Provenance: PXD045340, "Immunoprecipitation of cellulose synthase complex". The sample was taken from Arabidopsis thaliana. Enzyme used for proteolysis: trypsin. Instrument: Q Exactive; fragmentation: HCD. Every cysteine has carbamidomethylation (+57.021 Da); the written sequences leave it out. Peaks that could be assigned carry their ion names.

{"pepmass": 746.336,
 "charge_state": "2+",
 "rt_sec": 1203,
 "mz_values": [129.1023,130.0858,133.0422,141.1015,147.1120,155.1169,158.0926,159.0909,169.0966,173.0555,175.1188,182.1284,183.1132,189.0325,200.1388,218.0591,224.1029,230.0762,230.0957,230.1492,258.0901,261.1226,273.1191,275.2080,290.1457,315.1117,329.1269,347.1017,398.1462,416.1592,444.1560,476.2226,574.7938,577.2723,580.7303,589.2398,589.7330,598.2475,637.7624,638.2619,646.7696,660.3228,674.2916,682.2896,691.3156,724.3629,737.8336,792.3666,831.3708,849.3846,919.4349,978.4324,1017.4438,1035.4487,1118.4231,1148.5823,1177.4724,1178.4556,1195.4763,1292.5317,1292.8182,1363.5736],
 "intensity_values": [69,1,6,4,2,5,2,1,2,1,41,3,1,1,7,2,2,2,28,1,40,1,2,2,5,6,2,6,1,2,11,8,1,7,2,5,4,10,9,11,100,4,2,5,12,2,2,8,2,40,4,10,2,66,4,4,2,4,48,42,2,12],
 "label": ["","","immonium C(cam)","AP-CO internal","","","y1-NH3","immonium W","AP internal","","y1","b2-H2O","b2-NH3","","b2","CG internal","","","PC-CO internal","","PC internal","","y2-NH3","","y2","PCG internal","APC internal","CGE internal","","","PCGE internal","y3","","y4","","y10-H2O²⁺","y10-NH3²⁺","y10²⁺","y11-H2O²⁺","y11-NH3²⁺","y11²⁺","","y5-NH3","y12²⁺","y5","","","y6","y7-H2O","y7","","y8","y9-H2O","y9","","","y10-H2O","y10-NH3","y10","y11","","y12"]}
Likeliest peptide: KAPCGEGTNTWDR (99%)
Theoretical neutral mass: 1490.6572 Da
Intensity explained: 83%
Cleavages seen: 12 of 12
Measured neutral mass: 1490.657 Da
Order not fixed by the main ion series: none